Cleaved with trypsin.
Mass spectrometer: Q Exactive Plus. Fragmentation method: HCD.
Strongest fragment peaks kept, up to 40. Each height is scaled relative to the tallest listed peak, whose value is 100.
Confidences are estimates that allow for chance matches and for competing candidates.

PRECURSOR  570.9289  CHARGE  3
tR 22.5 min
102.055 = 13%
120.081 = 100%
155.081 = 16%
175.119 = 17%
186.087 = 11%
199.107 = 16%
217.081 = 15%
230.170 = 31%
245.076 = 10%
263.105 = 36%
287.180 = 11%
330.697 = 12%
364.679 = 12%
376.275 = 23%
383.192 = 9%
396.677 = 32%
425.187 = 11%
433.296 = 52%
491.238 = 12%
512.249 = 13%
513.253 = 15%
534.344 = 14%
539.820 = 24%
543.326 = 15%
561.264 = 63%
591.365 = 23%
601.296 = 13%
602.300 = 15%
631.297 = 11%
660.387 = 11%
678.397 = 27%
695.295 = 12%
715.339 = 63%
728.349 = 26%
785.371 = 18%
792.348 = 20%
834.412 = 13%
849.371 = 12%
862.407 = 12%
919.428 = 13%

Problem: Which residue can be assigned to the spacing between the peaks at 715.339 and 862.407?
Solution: Gap 147.068: phenylalanine (F), residue mass 147.068.

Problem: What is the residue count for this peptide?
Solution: The peptide has 15 residues.

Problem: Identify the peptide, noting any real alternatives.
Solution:
1. (tmt)-GC(cam)GGPGFGPGM(ox)MGQR (confidence 90%)
2. (tmt)-GC(cam)GGPGFGPGMM(ox)GQR (confidence 10%)

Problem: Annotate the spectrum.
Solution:
175.119: y1
491.238: y4
695.295: y6
792.348: y7
396.677: y7(2+)
849.371: y8
425.187: y8(2+)
561.264: b4
715.339: b6
862.407: b7
919.428: b8
631.297: y6-CH4SO
728.349: y7-CH4SO
364.679: y7-CH4SO(2+)
785.371: y8-CH4SO
834.412: a7
155.081: internal-GP
186.087: internal-GQ
120.081: imm. F
230.170: cleaved tag

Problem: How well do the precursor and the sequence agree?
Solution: +0.6 ppm, based on a calculated m/z of 570.9286.

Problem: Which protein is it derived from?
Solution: Periplasmic heavy metal sensor (E8L03_14765, A0ABX6NHL0), residues 131 to 145; it is shared, with other genes numbering 1.

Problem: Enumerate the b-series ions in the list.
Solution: b4, b6, b7 and b8.

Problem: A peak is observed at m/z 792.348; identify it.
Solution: m/z 792.348 corresponds to y7, i.e. the last 7 residues (PGMMGQR), charge 1+.